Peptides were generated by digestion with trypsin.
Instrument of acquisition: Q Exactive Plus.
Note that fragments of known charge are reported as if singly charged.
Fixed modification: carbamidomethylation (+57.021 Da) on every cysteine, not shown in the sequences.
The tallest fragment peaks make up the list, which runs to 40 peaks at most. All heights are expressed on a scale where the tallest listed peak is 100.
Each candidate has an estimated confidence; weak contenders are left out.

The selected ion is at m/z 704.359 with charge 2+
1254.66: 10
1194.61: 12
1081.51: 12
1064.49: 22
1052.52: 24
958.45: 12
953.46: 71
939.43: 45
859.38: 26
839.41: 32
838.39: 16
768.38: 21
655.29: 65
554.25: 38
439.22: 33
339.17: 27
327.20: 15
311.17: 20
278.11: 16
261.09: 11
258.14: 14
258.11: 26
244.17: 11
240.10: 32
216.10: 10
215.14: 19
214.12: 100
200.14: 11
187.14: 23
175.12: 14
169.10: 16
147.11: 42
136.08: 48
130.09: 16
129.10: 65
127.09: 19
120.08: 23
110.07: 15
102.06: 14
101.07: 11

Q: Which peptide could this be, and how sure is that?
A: VNLQNAITN(+0.98)YEK
Reliability: 99%

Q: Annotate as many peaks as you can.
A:
- imm(Q), 101.07
- imm(E), 102.06
- y1-H2O, 129.10
- y1-NH3, 130.09
- imm(Y), 136.08
- y1, 147.11
- int. IT-CO, 187.14
- b2, 214.12
- int. IT, 215.14
- y2-H2O, 258.14
- b3, 327.20
- y3, 439.22
- y4, 554.25
- y5, 655.29
- y6, 768.38
- y7, 839.41
- y8, 953.46
- y9-NH3, 1064.49
- y9, 1081.51
- y10, 1194.61

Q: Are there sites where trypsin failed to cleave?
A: Count: 0.

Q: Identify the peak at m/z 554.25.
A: The ion y4 accounts for m/z 554.25: the last 4 residues (NYEK), charge 1+.